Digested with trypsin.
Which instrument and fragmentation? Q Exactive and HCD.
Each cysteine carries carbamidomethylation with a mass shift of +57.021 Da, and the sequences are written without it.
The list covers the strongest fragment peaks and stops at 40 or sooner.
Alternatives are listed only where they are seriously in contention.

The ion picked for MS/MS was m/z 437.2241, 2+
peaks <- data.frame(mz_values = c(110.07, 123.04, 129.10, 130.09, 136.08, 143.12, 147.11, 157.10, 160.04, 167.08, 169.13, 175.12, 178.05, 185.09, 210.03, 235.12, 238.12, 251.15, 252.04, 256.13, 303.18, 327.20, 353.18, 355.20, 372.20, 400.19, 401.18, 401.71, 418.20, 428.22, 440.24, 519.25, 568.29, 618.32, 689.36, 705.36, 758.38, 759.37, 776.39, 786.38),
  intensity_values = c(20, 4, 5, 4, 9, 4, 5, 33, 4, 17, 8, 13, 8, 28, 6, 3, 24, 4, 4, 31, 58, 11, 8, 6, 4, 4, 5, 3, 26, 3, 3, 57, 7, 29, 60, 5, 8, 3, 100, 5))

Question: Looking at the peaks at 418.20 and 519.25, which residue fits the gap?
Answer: They sit 101.05 apart, and that matches threonine (T) (residue mass 101.05).

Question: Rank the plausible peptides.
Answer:
1. PSAVTN[+0.9840]GAR - near certain, 99%

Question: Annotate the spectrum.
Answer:
  776.39 y8
  689.36 y7
  303.18 y3
  519.25 y5
  157.10 a2
  256.13 b3
  618.32 y6
  185.09 b2
  418.20 y4
  238.12 b3-H2O
  167.08 b2-H2O
  175.12 y1
  327.20 a4
  758.38 y8-H2O
  355.20 b4
  401.18 y4-NH3
  400.19 y4-H2O
  759.37 y8-NH3
  428.22 precursor-H2O^2+

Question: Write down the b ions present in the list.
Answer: b2, b3 and b4.